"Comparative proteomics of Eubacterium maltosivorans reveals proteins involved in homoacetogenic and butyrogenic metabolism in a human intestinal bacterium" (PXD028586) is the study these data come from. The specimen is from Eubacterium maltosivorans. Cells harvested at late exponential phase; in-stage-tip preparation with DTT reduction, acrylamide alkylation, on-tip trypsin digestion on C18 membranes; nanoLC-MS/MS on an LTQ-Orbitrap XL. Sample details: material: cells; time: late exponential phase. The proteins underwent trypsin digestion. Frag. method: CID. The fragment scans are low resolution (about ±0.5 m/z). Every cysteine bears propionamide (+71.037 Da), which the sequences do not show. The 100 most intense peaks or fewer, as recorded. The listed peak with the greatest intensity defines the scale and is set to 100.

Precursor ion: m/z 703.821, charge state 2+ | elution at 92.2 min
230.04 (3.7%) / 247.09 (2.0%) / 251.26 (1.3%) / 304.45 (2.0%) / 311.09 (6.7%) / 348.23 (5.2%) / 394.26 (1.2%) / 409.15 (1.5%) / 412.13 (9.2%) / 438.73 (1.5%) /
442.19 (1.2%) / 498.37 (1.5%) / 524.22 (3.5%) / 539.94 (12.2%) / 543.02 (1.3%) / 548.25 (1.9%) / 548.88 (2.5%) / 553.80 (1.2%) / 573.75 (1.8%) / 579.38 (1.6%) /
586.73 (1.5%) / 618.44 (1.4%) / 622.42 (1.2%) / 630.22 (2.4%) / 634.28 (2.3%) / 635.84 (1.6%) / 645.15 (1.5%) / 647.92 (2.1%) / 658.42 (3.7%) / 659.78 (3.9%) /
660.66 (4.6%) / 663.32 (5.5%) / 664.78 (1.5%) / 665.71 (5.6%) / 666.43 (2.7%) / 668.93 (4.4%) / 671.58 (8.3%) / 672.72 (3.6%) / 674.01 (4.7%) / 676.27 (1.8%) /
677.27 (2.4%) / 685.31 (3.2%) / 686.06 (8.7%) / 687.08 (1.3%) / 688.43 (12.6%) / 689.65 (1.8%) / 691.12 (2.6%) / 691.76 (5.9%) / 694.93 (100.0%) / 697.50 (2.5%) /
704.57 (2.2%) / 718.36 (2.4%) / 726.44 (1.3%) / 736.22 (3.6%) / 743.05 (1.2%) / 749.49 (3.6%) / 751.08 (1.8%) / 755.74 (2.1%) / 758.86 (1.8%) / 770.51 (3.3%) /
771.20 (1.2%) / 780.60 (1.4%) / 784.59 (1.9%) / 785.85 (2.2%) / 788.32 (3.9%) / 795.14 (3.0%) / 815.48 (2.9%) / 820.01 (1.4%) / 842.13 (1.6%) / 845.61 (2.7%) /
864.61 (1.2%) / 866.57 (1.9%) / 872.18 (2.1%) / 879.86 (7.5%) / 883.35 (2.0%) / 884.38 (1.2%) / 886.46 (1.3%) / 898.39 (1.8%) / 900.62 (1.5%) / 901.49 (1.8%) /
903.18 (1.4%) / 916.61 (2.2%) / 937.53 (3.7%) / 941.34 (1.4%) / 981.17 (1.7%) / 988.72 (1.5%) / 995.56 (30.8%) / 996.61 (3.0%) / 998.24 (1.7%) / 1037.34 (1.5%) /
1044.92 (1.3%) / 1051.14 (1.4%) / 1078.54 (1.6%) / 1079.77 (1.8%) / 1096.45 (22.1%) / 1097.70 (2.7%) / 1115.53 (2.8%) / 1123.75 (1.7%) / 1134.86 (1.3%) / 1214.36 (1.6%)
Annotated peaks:
y4	524.22
y5 +F	671.58
y9	995.56
y10 +T	1096.45
y10++	548.88
b2 +YM[Oxidation]	311.09
b3 +T	412.13
b7	736.22
b8 +F	883.35
y10-H2O++	539.94
b7-H2O	718.36
prec-H2O++	694.93
y5 iso1	672.72
b8 iso1	884.38
y9 iso1	996.61
Candidate sequences:
- YM[Oxidation]TPGGIFDAYR 0.99
Mods: oxidation on M2; Chemical formula: C64H91N15O19S; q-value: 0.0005; Source protein: Electron transfer flavoprotein small subunit (CPZ25_015215, A0A4P9CAI9); Position in protein: 185-196; Species: Eubacterium maltosivorans; Residues the ladder does not order: Y1-M2, P4-I7, D9-R12